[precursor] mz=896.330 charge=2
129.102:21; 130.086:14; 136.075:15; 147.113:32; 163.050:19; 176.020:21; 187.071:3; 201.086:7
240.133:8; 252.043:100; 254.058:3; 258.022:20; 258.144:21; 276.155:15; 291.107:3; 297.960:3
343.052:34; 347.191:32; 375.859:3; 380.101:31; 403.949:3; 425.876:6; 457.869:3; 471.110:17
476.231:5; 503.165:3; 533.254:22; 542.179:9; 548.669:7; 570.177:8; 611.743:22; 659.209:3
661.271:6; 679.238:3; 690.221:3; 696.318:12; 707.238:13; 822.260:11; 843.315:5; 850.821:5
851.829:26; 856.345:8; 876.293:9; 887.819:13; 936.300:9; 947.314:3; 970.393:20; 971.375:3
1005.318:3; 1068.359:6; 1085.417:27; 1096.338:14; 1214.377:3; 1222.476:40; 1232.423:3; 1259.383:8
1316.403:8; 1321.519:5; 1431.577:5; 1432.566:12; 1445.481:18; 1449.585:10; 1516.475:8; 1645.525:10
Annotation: nothing assigned
Hits: unidentified
Neutral mass: 1790.645 Da

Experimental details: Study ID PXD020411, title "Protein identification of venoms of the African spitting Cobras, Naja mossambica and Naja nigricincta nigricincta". The study covers Naja mossambica and Naja nigricincta nigricincta. Experimental condition: material: venom; extract: unstained SDS-PAGE, in-gel trypsin digestion; method: DDA re-run with precursor exclusion list. Protease for the digest: trypsin.